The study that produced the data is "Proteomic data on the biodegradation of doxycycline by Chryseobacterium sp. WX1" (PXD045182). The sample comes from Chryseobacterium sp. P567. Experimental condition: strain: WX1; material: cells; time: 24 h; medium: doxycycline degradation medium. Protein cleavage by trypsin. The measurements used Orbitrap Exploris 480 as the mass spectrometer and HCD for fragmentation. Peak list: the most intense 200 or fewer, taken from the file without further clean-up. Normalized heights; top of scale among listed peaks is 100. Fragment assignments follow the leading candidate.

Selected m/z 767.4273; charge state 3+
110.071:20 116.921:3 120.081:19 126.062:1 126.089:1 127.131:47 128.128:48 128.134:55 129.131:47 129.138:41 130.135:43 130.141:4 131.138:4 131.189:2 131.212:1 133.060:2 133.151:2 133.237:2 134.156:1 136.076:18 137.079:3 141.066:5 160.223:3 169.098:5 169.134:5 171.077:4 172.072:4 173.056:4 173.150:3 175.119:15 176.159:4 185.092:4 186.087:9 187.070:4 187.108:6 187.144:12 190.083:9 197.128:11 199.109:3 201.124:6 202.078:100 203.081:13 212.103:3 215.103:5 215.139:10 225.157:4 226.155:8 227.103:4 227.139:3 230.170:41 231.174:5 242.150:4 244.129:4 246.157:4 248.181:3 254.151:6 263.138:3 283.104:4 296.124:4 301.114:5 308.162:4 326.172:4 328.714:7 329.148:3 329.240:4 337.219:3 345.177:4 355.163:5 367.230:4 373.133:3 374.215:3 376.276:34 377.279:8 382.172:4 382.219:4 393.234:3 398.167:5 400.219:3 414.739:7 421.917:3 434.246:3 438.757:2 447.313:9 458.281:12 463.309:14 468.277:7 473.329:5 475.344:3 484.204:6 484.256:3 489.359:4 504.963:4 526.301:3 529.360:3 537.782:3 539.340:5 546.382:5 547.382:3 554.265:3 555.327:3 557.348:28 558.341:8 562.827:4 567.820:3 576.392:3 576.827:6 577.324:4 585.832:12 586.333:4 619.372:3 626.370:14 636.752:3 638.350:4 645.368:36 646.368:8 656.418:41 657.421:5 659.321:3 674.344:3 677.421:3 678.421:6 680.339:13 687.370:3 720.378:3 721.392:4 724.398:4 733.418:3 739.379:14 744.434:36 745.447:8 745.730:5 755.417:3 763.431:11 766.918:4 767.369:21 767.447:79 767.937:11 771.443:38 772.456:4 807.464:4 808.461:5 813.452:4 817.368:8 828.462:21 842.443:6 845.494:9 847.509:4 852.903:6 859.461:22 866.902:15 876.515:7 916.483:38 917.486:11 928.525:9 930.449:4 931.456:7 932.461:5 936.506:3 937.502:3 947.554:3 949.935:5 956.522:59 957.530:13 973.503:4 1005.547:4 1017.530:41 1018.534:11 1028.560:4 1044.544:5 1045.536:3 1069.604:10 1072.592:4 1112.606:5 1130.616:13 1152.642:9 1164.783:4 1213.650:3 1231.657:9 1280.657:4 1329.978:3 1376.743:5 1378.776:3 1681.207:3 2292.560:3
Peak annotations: 175.119 [y1], 246.157 [y2], 374.215 [y3], 558.341 [y5], 645.368 [y6], 744.434 [y7], 859.461 [y8], 916.483 [y9], 1017.530 [y10], 1130.616 [y11], 1231.657 [y12], 329.240 [b1], 458.281 [b2], 557.348 [b3], 656.418 [b4], 771.443 [b5], 828.462 [b6], 956.522 [b7], 1069.604 [b8], 842.443 [y8-NH3], 1112.606 [y11-H2O], 1213.650 [y12-H2O], 539.340 [b3-H2O], 1152.642 [b9-H2O], 529.360 [a3], 928.525 [a7], 301.114 [int N(deam)GQ], 400.219 [int GQLT], 230.170 [whole tag], 127.131 [reporter ion], 128.128 [reporter ion], 128.134 [reporter ion], 129.131 [reporter ion], 129.138 [reporter ion], 130.135 [reporter ion], 130.141 [reporter ion], 131.138 [reporter ion], 231.174 [whole tag M+1], 646.368 [y6 M+1], 657.421 [b4 M+1], 917.486 [y9 M+1], 957.530 [b7 M+1], 1018.534 [y10 M+1]
What it could be: {"(tmt)-VEVVN(deam)GQLTLTGN(deam)VSALQAR": 0.99}
Chemical formula: C96[13C]4H171N26[15N]O34
Monoisotopic mass: 2299.2586 Da
Precursor mass error: +0.6 ppm
Backbone bonds with an ion: 18 of 19
Source protein: BON domain-containing protein (EU348_04810, A0A411DJK4)
Residues: 122-141
Precursor neutral mass: 2299.260 Da